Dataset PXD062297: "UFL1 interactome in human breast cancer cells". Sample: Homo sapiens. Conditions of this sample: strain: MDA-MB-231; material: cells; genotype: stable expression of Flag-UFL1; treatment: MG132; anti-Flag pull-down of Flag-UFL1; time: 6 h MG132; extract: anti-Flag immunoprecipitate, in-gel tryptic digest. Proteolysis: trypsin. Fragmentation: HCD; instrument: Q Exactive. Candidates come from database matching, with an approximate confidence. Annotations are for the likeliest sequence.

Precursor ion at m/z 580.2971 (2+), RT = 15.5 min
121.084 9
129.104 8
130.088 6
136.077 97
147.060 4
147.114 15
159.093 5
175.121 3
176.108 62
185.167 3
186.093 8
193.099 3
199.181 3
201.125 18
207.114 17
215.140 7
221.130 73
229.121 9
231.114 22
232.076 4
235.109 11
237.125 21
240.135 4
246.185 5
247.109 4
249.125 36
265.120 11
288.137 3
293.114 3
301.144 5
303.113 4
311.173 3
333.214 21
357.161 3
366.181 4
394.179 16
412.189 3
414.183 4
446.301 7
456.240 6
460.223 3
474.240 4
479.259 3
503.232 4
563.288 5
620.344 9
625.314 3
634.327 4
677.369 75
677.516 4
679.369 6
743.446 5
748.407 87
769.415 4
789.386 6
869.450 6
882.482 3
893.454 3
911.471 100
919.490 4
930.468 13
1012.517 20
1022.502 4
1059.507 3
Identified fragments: 147.114 (y1 +K); 246.185 (y2 +V); 333.214 (y3 +S); 446.301 (y4 +L); 620.344 (y5 +C(+71.04)); 677.369 (y6 +G); 748.407 (y7 +A); 911.471 (y8 +Y); 456.240 (y8++); 1012.517 (y9 +T); 249.125 (b2 +FT); 412.189 (b3 +Y); 129.104 (y1-H2O); 130.088 (y1-NH3); 893.454 (y8-H2O); 231.114 (b2-H2O); 394.179 (b3-H2O); 221.130 (a2); 201.125 (LS internal); 207.114 (YA-CO internal); 232.076 (GC(+71.04) internal); 235.109 (YA internal); 237.125 (TY-CO internal); 247.109 (TY-H2O internal); 265.120 (TY internal); 288.137 (C(+71.04)L internal); 303.113 (AGC(+71.04) internal); 474.240 (C(+71.04)LSV internal); 136.077 (imm Y)
Matches:
1) FTYAGC(+71.04)LSVK | 90%
Modifications: propionamide on C6
Formula: C53H82N12O15S
Calculated monoisotopic mass: 1158.5743 Da
Share of listed intensity explained: 76%
Bond coverage: 9 of 9
Protein: CCN family member 1 (CCN1, O00622)
Residues: 298-307
Protein's organism: Homo sapiens
Observed mass: 1158.580 Da
Order not fixed by the main ion series: none